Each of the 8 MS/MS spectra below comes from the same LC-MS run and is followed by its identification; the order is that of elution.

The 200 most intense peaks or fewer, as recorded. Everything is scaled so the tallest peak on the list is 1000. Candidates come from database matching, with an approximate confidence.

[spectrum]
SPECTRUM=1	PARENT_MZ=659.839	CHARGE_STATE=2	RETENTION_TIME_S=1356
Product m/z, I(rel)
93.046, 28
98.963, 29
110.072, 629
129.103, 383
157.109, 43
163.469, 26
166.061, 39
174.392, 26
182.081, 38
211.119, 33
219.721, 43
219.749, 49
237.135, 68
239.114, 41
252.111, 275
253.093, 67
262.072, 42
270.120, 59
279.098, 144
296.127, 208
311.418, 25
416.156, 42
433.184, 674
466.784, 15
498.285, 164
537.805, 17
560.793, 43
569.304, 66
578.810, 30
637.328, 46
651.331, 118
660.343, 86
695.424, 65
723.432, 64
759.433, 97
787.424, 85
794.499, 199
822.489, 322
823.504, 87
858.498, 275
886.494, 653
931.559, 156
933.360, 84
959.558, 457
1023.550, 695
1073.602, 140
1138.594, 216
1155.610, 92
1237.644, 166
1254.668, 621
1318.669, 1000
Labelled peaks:
110.072: Imm-H
182.081: y1
279.098: y2-NH3
296.127: y2
416.156: y3-NH3
433.184: y3
560.793: b9-NH3 2+
569.304: b9 2+
651.331: precursor-NH3 2+
723.432: b6-CH4SO
759.433: a6
787.424: b6
858.498: a7
886.494: b7
959.558: b8-CH4SO
1023.550: b8
1073.602: b9-CH4SO
1318.669: precursor
Match: RQM[Oxidation]KNIVHNY
Conf.: 90%
Alternative assignments: none
Share of listed intensity explained: 60% | Cleavages seen: 4 of 9 | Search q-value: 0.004 | From protein: Epsin-1 (EPN1, Q9Y6I3)

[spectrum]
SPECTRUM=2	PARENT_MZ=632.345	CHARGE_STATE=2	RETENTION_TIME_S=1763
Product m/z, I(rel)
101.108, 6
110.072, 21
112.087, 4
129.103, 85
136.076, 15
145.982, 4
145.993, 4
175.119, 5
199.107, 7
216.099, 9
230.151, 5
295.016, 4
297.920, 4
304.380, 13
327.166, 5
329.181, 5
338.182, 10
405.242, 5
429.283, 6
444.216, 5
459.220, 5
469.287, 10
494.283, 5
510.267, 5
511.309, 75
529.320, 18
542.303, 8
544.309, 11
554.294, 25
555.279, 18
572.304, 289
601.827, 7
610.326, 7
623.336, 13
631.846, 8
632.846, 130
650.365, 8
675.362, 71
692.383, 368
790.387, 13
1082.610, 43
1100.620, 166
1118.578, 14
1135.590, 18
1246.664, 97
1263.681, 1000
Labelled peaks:
101.108: a1
112.087: Imm-R-NH3
136.076: Imm-Y
230.151: b2
327.166: b3-NH3
329.181: int. TNI
338.182: y2
494.283: y3
511.309: int. PTRR
544.309: a5
554.294: b5-H2O
555.279: b5-NH3
572.304: b5
623.336: precursor-H2O 2+
675.362: y5-NH3
692.383: y5
790.387: y6-NH3
1082.610: b9
1135.590: y9
1263.681: precursor
Match: KTNIDPTRRY
Conf.: 90%
Alternative assignments: none
Share of listed intensity explained: 75% | Cleavages seen: 6 of 9 | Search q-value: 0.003 | From protein: Centrosomal protein of 76 kDa (CEP76, Q8TAP6)

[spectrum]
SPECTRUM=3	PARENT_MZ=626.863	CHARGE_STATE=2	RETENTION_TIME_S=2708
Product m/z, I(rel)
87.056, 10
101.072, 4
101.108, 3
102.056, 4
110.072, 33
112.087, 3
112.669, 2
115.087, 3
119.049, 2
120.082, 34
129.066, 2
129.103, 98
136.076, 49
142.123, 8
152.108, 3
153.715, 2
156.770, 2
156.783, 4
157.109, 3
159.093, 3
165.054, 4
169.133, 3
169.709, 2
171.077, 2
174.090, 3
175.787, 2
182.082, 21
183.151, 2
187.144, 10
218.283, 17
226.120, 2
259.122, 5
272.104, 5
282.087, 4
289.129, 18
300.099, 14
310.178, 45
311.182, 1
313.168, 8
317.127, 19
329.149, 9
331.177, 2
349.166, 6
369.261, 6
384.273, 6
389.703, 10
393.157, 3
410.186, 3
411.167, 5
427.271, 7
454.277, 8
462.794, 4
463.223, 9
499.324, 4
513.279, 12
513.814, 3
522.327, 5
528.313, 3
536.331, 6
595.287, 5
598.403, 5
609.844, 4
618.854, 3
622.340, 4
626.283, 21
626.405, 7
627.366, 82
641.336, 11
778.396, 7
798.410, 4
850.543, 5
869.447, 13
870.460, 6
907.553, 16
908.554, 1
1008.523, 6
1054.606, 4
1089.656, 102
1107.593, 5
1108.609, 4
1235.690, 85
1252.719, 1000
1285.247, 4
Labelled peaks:
101.108: a1
102.056: Imm-E
112.087: Imm-R-NH3
120.082: Imm-F
136.076: Imm-Y
182.082: y1
329.149: y2
384.273: b3
427.271: b7 2+
454.277: b8-NH3 2+
462.794: b8 2+
513.279: y8 2+
536.331: b9 2+
798.410: y6
869.447: y7
907.553: b8-NH3
908.554: b8-NH3 isotope
1008.523: y8-NH3
1054.606: b9-NH3
1107.593: y9-NH3
1252.719: precursor
Match: KVRALREAFY
Conf.: 90%
Alternative assignments: none
Share of listed intensity explained: 62% | Cleavages seen: 6 of 9 | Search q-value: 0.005

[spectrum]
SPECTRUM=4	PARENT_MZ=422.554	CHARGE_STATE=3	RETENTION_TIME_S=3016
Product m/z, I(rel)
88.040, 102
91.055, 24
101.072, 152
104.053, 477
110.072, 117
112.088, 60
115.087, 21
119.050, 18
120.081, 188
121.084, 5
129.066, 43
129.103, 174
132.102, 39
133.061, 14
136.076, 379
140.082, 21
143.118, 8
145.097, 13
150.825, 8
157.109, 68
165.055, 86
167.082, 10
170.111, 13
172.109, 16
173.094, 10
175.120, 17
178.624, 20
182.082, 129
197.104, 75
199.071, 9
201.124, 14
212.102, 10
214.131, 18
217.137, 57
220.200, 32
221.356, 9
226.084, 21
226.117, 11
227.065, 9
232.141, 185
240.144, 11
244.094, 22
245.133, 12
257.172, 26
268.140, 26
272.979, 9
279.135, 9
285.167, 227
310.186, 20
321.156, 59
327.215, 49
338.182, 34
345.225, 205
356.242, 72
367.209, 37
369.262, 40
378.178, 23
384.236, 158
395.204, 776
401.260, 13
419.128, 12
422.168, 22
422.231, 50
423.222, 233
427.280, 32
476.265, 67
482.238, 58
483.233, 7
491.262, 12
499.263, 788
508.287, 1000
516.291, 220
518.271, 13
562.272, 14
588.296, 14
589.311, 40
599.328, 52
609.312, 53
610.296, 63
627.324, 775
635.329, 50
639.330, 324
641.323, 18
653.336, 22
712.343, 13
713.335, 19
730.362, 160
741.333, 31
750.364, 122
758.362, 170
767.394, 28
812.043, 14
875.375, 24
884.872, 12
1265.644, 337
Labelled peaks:
88.040: Imm-D
101.072: Imm-Q
104.053: Imm-M
112.088: Imm-R-NH3
136.076: Imm-Y
182.082: y1
214.131: int. GR
217.137: int. ML-CO
244.094: int. DQ
245.133: int. ML
257.172: a2
268.140: b2-NH3
285.167: b2
321.156: y2-NH3
327.215: int. LGR
338.182: y2
356.242: a3
367.209: b3-NH3
378.178: y3-NH3
384.236: b3
395.204: y3
482.238: b4-NH3
491.262: y4-NH3
499.263: b4
508.287: y4
599.328: a5
609.312: b5-H2O
610.296: b5-NH3
627.324: b5
639.330: y5
730.362: a6
741.333: b6-NH3
750.364: y6-NH3
758.362: b6
767.394: y6
1265.644: precursor
Match: RQVDQMLGRY
Conf.: 99%
Alternative assignments: none
Share of listed intensity explained: 73% | Cleavages seen: 8 of 9 | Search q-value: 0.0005 | From protein: Centrosomal protein of 128 kDa (CEP128, Q6ZU80)

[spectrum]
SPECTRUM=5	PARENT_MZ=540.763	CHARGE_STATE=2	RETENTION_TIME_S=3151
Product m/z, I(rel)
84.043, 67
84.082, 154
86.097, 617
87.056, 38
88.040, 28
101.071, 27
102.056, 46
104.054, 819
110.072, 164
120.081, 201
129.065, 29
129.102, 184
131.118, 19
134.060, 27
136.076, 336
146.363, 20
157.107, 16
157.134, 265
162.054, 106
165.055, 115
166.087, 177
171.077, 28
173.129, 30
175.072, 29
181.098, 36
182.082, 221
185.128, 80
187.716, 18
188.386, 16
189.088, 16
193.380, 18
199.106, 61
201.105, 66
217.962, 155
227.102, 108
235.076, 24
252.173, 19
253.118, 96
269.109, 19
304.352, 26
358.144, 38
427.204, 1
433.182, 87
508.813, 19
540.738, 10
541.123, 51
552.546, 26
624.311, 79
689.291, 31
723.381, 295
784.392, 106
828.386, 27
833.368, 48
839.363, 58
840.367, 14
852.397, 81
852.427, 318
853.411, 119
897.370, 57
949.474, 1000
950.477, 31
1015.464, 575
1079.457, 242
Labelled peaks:
84.043: Imm-E-H2O
101.071: Imm-Q
102.056: Imm-E
104.054: Imm-M
120.081: Imm-F
166.087: y1
201.105: a2
253.118: y2
358.144: b3
624.311: y5
723.381: y6
852.427: y7
949.474: y8
950.477: y8 isotope
Match: MPEVRQSSF
Conf.: 99%
Alternative assignments: none
Share of listed intensity explained: 42% | Cleavages seen: 6 of 8 | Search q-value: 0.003

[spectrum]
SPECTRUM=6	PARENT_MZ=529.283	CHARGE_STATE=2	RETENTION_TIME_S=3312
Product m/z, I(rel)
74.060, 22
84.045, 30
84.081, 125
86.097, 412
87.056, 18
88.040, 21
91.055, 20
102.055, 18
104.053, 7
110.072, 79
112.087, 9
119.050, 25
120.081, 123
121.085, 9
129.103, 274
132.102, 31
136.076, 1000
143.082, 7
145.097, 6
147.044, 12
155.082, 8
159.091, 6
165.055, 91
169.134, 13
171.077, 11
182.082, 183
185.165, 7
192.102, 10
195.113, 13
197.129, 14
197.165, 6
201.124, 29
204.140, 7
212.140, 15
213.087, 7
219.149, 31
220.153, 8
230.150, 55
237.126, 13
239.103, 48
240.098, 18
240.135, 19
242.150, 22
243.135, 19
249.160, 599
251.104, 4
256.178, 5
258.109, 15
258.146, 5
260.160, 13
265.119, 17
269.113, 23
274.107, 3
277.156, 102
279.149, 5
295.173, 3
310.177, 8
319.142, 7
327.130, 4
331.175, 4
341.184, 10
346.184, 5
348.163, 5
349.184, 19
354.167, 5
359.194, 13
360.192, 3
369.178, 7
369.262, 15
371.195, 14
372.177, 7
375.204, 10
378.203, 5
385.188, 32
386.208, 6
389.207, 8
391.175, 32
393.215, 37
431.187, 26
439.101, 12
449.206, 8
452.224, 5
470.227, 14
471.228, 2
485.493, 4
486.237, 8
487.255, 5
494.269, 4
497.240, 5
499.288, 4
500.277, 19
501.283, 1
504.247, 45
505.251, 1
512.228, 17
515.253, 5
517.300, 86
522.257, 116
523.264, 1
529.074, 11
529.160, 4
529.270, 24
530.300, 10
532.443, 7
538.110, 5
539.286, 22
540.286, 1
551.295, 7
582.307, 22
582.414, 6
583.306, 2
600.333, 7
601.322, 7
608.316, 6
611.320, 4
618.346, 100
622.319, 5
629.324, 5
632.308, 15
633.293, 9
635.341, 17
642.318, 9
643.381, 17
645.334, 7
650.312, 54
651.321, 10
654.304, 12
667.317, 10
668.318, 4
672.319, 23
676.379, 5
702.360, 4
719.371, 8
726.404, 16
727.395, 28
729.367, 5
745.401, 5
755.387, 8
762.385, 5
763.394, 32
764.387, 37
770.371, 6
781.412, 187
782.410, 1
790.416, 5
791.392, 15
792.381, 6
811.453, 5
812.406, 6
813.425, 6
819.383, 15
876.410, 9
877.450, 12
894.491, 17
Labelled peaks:
74.060: Imm-T
84.045: Imm-E-H2O
84.081: Imm-K-NH3
86.097: Imm-L/I
102.055: Imm-E
132.102: y1
136.076: Imm-Y
212.140: int. TK-H2O
230.150: int. TK
237.126: int. YT-CO
240.098: int. EQ-H2O
240.135: int. KE-H2O
242.150: y2-H2O
243.135: y2-NH3
249.160: a2
258.109: int. EQ
258.146: int. KE
260.160: y2
265.119: int. YT
277.156: b2
341.184: int. TKE-H2O
359.194: int. TKE
360.192: int. LYT-H2O
371.195: y3-H2O
372.177: y3-NH3
375.204: int. YTK-H2O
378.203: int. LYT
389.207: y3
393.215: int. YTK
487.255: int. TKEQ
499.288: y4-H2O
500.277: y4-NH3
501.283: y4-NH3 isotope
517.300: y4
522.257: int. YTKE
523.264: int. YTKE isotope
600.333: y5-H2O
601.322: y5-NH3
618.346: y5
763.394: y6-H2O
764.387: y6-NH3
781.412: y6
782.410: y6 isotope
894.491: y7
Match: YLYTKEQL
Conf.: 99%
Alternative assignments: none
Share of listed intensity explained: 63% | Cleavages seen: 7 of 7 | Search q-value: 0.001 | From protein: Mitochondrial inner membrane m-AAA protease component AFG3L2 (AFG3L2, Q9Y4W6)

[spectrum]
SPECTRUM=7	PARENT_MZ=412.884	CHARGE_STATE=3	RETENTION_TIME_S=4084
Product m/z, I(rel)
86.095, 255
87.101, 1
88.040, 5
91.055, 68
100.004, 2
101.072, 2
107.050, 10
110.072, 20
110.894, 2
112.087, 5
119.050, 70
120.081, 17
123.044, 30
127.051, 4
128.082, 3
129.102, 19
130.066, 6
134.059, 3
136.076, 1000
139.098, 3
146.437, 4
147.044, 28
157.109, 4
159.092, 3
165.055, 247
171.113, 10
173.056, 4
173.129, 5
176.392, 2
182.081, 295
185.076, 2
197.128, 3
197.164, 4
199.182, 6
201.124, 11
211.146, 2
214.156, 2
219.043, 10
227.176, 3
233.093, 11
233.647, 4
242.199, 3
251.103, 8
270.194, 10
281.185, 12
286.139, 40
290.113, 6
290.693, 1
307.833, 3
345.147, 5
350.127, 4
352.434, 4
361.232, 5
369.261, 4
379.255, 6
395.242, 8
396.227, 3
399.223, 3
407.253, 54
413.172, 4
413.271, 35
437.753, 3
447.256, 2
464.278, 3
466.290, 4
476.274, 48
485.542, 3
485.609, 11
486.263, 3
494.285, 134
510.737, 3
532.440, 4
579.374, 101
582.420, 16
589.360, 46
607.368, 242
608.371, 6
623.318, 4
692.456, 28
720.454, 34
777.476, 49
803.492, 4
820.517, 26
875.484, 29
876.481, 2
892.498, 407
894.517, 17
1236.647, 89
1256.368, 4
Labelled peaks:
86.095: Imm-L/I
88.040: Imm-D
110.072: Imm-H
112.087: Imm-R-NH3
136.076: Imm-Y
171.113: int. LG
173.056: int. GD
173.129: int. SL-CO
182.081: y1
199.182: int. LL-CO
201.124: int. SL
227.176: int. LL
242.199: a2
270.194: b2
286.139: int. LGD
345.147: y2
379.255: a3
399.223: int. LLGD
407.253: b3
437.753: b8-H2O 2+
466.290: a4
476.274: b4-H2O
494.285: b4
579.374: a5
589.360: b5-H2O
607.368: b5
608.371: b5 isotope
692.456: a6
720.454: b6
777.476: b7
875.484: b8-NH3
876.481: b8-NH3 isotope
892.498: b8
1236.647: precursor
Match: RLHSLLGDYY
Conf.: 99%
Alternative assignments: none
Share of listed intensity explained: 80% | Cleavages seen: 8 of 9 | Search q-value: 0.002 | From protein: Eukaryotic translation initiation factor 3 subunit L (EIF3L, Q9Y262)

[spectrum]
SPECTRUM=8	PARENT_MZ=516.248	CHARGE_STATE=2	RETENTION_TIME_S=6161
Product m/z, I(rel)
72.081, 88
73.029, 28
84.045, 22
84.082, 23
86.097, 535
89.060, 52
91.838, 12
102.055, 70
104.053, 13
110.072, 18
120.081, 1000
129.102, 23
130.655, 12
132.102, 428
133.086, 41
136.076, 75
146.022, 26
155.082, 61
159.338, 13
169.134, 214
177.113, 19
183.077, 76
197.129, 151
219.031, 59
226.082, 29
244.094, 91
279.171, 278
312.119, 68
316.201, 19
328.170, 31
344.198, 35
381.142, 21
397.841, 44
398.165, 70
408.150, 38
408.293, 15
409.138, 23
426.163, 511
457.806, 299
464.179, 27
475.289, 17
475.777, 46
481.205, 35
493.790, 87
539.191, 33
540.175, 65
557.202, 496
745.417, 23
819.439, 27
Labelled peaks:
72.081: Imm-V
84.045: a1
86.097: Imm-L/I
102.055: Imm-E
104.053: Imm-M
120.081: Imm-F
132.102: y1
155.082: a2
169.134: int. PV-CO
183.077: b2
197.129: int. PV
226.082: int. EN-H2O
244.094: int. EN
279.171: y2
312.119: b3
328.170: int. MPV
344.198: int. PVF
398.165: a4
408.150: b4-H2O
409.138: b4-NH3
426.163: b4
475.289: y4
539.191: b5-H2O
540.175: b5-NH3
557.202: b5
Match: [Gln->pyro-Glu]-QAENMPVFL
Conf.: 99%
Alternative assignments: none
Share of listed intensity explained: 81% | Cleavages seen: 6 of 8 | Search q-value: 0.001 | From protein: Interleukin-1 beta (IL1B, P01584)

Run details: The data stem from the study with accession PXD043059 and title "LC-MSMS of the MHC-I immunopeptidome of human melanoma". The sample material stems from Homo sapiens. Experimental condition: extract: MHC class I immunoprecipitated peptides. No enzymatic digestion preceded the measurement of these peptides. Mass spectrometer: orbitrap.